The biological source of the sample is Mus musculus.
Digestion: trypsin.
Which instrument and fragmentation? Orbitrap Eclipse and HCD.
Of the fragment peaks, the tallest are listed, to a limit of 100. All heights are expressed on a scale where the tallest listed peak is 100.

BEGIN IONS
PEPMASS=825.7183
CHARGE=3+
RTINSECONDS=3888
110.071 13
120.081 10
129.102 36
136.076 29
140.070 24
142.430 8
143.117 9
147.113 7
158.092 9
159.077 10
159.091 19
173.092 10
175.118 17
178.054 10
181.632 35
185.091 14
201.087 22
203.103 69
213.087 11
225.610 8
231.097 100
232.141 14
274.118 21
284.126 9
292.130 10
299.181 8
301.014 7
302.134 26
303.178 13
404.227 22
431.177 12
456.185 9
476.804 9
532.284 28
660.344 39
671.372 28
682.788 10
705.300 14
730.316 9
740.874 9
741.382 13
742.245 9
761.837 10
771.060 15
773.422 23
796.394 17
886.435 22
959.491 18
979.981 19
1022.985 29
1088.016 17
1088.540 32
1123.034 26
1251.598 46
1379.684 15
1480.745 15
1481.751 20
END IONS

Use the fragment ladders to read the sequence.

For precursor m/z 825.7183 and charge 3+: neutral mass 2474.133 Da.

y series, read from the C-terminus, starting from water plus a proton (19.018):
y1 175.118: +156.100 = R
y2 232.141: +57.023 = G
y3 303.178: +71.037 = A
y4 404.227: +101.049 = T
y5 532.284: +128.057 = Q
y6 660.344: +128.060 = Q
y7 773.422: +113.078 = L/I
y8 959.491: +186.069 = E(+57.02)
y9 1088.540: +129.049 = E
y10 1251.598: +163.058 = Y
y11 1379.684: +128.086 = K
y12 1480.745: +101.061 = T
Step from the last y ion to MH+: 994.40 = an open gap

Series: b; read from: N-terminus; start: a proton (1.007):
b2 231.097: +230.090 = a gap that may be E + T, or M + V (this step gives no order)
b3 302.134: +71.037 = A
b4 431.177: +129.043 = E

From b 431.177, y 1480.745 and the neutral mass: 564.23 = an open gap

These singly charged ions give only part of the sequence: [230.090]AE[564.23]TKYEE(+57.02)LQQTAGR. Read L as L or I.

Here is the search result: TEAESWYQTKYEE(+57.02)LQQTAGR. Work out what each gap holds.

230.090 = TE (calculated 230.090)
564.23 = SWYQ (calculated 564.233)
Peptide mass: 2474.135 Da (calculated).

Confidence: 0.90
Annotated peaks:
  136.08 imm Y
  158.09 y1-NH3
  159.09 imm W
  173.09 internal TA
  175.12 y1
  201.09 internal EA
  203.10 a2
  213.09 b2-H2O
  231.10 b2
  232.14 y2
  274.12 internal SW
  284.13 b3-H2O
  292.13 internal YQ
  302.13 b3
  303.18 y3
  404.23 y4
  431.18 b4
  532.28 y5
  660.34 y6
  740.87 y12^2+
  741.38 y12^2+ isotope
  773.42 y7
  796.39 y13-NH3^2+
  886.44 y14^2+
  959.49 y8
  1022.99 y16^2+
  1088.54 y9
  1123.03 y18^2+
  1251.60 y10
  1379.68 y11
  1480.75 y12
  1481.75 y12 isotope